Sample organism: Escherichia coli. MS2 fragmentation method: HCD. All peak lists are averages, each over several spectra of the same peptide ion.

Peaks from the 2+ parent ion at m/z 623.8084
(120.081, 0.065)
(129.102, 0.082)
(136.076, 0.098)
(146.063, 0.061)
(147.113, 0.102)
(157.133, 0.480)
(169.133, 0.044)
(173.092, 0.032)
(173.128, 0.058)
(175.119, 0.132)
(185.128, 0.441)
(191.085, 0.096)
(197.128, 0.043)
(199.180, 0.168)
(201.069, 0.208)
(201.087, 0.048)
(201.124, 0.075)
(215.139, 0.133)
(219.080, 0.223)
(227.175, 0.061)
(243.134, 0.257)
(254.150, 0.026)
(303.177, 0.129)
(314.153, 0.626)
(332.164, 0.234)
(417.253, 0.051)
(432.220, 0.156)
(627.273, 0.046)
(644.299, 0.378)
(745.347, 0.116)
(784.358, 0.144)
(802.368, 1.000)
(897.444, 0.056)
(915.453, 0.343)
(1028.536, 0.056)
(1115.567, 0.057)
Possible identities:
1. MSLIGTPDEQR, 99%
Formula: C51H87N15O19S; Monoisotopic mass: 1245.6023 Da; Bonds covered: 9 of 10; Protein match: S-ribosylhomocysteine lyase (luxS, P45578); Residues: 89-99; Protein's organism: Escherichia coli; Order not shown by the fragments: P7-D8
Fragment assignments: 175.119 y(1) | 303.177 y(2) | 432.220 y(3) | 644.299 y(5) | 745.347 y(6) | 802.368 y(7) | 915.453 y(8) | 1028.536 y(9) | 1115.567 y(10) | 219.080 b(2) | 332.164 b(3) | 627.273 y(5)-NH3 | 784.358 y(7)-H2O | 897.444 y(8)-H2O | 201.069 b(2)-H2O | 314.153 b(3)-H2O | 191.085 a(2) | 173.128 int(SL-CO) | 199.180 int(LI-CO) | 201.124 int(SL) | 227.175 int(LI)